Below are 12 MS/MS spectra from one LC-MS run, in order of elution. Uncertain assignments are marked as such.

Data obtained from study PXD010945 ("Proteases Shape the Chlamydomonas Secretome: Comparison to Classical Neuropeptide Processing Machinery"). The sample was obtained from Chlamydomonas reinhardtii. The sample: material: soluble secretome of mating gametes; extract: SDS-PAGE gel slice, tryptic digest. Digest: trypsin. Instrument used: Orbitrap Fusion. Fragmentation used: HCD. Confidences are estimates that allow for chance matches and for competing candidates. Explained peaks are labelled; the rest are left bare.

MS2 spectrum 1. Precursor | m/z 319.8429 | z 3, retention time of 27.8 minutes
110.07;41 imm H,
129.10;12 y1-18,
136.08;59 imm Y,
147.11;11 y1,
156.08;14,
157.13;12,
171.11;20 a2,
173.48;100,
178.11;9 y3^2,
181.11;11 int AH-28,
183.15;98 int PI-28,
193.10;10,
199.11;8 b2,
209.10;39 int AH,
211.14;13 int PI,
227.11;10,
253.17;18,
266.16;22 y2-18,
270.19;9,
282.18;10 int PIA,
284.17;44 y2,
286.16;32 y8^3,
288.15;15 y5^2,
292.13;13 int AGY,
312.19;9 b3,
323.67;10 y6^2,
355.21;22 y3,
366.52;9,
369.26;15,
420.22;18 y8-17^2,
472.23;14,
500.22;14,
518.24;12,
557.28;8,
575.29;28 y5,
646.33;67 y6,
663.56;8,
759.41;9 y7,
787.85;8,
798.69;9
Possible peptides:
1. TPIAGYAHK 0.99
Mods: none
Intensity explained: 70%
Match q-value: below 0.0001
Protein: Porphobilinogen deaminase, chloroplastic (CHLRE_16g663900v5, A8JFB1)
Precursor neutral mass: 956.507 Da
Order not shown by the fragments: G5-Y6

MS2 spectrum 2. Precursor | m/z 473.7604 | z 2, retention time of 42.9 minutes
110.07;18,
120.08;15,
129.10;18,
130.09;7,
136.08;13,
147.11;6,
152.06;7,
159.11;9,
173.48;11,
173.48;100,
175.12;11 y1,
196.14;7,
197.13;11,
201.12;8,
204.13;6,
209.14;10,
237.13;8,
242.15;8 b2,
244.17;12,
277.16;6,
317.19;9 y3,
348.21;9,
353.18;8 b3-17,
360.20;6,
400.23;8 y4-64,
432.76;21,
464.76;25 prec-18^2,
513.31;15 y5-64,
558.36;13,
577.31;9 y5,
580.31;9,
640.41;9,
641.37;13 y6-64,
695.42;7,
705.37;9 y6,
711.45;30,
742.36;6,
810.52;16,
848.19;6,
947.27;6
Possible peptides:
1. QLQLM(ox)AAR 0.99
Mods: oxidation on M5
Intensity explained: 22%
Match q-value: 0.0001
Protein: Low-CO2 inducible protein LCIC (LciC, Q75NZ1)
Precursor neutral mass: 945.506 Da
Order not shown by the fragments: Q1-L2, L4-M5

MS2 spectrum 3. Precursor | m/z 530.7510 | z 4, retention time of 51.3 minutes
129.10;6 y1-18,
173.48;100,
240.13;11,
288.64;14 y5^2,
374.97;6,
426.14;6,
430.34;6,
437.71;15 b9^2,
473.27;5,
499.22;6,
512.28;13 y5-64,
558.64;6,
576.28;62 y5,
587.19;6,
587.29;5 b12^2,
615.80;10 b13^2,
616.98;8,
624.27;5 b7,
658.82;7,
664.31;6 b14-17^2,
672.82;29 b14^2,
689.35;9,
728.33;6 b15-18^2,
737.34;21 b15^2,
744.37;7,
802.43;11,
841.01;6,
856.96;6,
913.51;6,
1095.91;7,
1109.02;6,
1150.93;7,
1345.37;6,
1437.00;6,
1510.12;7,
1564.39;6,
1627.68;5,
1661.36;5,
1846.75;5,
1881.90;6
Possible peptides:
1. SDHAAAALHALDGNEAPQM(ox)GK 0.90
Mods: oxidation on M19
Intensity explained: 41%
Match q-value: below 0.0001
Protein: Uncharacterized protein (CHLRE_01g038850v5, A0A2K3E781)
Precursor neutral mass: 2118.975 Da
Order not shown by the fragments: S1-A7, L8-H9, A10-D12, P17-K21

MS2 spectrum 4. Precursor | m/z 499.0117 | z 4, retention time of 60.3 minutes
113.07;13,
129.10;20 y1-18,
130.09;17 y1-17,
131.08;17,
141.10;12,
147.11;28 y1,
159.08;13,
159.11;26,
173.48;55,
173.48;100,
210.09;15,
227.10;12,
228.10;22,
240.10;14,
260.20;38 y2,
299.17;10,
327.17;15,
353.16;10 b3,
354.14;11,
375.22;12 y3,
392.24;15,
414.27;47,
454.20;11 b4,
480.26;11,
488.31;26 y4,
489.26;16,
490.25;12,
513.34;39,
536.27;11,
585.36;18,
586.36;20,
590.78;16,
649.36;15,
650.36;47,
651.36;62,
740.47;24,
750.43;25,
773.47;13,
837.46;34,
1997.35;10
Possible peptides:
1. HNTTPEKPEEQTIIDLK 0.90
Mods: none
Intensity explained: 17%
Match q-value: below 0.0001
Protein: DNA sliding clamp PCNA (CHLRE_12g515850v5, A8JHX0)
Precursor neutral mass: 1992.018 Da
Order not shown by the fragments: H1-T3, P5-I13

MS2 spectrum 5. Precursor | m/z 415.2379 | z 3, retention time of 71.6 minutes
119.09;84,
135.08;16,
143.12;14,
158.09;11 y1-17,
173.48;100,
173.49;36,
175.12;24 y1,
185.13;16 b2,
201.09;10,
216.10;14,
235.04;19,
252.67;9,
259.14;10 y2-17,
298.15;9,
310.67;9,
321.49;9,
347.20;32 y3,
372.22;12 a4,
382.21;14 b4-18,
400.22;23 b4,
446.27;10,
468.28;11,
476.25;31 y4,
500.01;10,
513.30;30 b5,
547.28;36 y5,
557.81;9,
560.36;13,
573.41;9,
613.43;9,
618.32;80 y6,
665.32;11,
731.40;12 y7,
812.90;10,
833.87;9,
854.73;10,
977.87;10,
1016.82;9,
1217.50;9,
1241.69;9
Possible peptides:
1. LATNILAAEATR 0.99
Mods: none
Intensity explained: 41%
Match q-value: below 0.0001
Protein: Uncharacterized protein (CHLRE_06g298350v5, A8IP37)
Precursor neutral mass: 1242.692 Da
Order not shown by the fragments: L1-A2, T3-N4, A10-T11

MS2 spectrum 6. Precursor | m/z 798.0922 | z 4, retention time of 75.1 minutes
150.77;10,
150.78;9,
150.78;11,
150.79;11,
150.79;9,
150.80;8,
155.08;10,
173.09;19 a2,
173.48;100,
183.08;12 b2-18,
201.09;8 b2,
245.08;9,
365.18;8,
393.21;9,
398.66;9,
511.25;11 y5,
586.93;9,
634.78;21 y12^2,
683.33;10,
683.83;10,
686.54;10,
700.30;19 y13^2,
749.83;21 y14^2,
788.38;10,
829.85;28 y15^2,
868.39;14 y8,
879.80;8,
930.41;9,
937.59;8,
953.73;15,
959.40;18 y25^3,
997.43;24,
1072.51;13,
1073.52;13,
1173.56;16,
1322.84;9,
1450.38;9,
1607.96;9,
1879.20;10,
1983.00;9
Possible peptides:
1. EAIDEEM(ox)ERDPTVC(cam)VMGEDVGHYGGSYK 0.90
Mods: oxidation on M7 and carbamidomethylation on C14
Intensity explained: 30%
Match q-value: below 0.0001
Protein: pyruvate dehydrogenase (acetyl-transferring) (CHLRE_03g194200v5, A0A2K3DYL5)
Precursor neutral mass: 3188.340 Da
Order not shown by the fragments: E1-A2, D4-V13, G17-V20, G21-Y23, G24-K28

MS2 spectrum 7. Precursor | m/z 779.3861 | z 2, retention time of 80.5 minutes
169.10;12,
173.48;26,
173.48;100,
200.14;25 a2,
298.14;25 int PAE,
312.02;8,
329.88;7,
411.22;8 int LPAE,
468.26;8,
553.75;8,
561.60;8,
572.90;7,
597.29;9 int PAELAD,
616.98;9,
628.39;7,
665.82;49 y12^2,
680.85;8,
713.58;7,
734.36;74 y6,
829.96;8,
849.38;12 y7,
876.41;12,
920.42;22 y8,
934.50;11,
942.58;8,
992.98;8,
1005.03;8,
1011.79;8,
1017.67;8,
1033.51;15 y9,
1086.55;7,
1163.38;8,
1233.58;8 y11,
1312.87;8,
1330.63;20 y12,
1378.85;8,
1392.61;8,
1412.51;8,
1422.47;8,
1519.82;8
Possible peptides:
1. NLPAELADPNNFSR 0.90
Mods: none
Intensity explained: 44%
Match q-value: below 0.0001
Protein: Protein kinase domain-containing protein (CHLRE_10g466350v5, A0A2K3DC99)
Precursor neutral mass: 1556.758 Da
Order not shown by the fragments: N1-L2, A4-E5, P9-R14

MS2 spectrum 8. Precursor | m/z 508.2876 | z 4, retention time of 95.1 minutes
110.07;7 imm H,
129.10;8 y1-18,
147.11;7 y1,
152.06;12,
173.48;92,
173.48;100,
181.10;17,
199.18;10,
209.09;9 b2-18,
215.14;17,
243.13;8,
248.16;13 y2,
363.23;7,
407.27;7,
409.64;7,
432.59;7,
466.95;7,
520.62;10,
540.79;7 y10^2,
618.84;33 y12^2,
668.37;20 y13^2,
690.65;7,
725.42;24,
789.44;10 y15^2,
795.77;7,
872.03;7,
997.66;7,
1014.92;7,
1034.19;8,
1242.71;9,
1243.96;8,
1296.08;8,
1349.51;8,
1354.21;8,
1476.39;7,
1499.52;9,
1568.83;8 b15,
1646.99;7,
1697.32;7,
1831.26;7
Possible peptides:
1. EPLLELVGVHSHLGSTITK 0.90
Mods: none
Intensity explained: 21%
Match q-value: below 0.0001
Protein: diaminopimelate decarboxylase (CHLRE_01g050100v5, A8HNC0)
Precursor neutral mass: 2029.121 Da
Order not shown by the fragments: E1-L4, E5-L6, G8-V9, H10-S15, T16-I17

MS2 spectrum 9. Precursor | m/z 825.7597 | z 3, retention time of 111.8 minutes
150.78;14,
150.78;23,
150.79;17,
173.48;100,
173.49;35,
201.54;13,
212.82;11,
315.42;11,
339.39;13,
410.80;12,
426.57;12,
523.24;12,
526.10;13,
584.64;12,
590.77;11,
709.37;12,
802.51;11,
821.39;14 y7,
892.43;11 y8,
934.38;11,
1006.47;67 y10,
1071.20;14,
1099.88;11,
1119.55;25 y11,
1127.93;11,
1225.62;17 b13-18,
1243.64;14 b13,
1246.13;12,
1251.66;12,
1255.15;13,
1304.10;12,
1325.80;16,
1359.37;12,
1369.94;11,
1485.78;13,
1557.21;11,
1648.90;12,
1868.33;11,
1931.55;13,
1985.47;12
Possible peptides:
1. TAALLEASVVC(cam)GAILGGADESTIEK 0.60
2. another sequence or form 0.40
Precursor neutral mass: 2474.257 Da

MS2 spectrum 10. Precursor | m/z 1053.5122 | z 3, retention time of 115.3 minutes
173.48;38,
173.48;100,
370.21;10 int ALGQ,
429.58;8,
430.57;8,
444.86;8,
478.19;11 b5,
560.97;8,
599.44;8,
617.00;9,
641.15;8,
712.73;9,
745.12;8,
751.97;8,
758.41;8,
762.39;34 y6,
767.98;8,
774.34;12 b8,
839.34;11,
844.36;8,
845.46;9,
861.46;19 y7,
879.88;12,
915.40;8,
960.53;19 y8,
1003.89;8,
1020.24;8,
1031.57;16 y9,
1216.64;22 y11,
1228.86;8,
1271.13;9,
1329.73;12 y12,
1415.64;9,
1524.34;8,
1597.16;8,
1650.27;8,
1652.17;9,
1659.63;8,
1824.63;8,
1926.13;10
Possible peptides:
1. SGFADPQAAEAAGEEQQAALGQAVVSC(cam)LLNR 0.90
Mods: carbamidomethylation on C27
Intensity explained: 29%
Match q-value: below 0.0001
Protein: peptidylprolyl isomerase (CHLRE_01g047700v5, A8HN48)
Precursor neutral mass: 3157.515 Da
Order not shown by the fragments: S1-D5, P6-A8, A9-A19, G21-Q22, S26-R31

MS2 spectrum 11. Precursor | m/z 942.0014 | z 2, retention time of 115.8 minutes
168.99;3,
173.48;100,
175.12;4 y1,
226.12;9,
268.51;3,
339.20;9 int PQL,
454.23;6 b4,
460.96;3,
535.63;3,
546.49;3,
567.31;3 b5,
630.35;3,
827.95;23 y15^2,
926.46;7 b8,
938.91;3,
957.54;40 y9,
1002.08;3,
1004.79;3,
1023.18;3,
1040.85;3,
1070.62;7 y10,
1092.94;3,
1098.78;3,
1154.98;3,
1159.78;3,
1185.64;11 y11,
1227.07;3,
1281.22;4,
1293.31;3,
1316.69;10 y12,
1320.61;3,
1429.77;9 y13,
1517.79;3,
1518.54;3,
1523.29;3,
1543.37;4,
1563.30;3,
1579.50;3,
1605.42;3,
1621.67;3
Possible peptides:
1. LDPQLMDLPSLTALAER 0.90
Mods: none
Intensity explained: 40%
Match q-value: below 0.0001
Protein: Low-CO2 inducible protein LCIC (LciC, Q75NZ1)
Precursor neutral mass: 1881.988 Da
Order not shown by the fragments: L1-D2, P3-Q4, P9-E16

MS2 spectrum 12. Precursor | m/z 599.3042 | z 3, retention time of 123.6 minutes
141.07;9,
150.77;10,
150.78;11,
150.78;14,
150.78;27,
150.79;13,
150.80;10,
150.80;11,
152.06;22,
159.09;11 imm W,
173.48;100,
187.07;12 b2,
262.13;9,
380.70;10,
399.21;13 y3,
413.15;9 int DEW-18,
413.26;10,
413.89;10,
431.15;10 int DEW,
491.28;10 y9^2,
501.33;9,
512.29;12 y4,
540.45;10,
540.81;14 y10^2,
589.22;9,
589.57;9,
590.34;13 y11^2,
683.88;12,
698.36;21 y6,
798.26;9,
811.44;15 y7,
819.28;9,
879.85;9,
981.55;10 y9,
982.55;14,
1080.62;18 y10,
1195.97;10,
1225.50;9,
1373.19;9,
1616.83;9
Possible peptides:
1. ADDEWVVGLLDAISHR 0.99
Mods: none
Intensity explained: 30%
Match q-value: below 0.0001
Protein: hydroxymethylbilane synthase (CHLRE_02g113850v5, A0A2K3E393)
Precursor neutral mass: 1794.891 Da
Order not shown by the fragments: A1-D2, D3-W5, G8-L9, D11-A12, S14-R16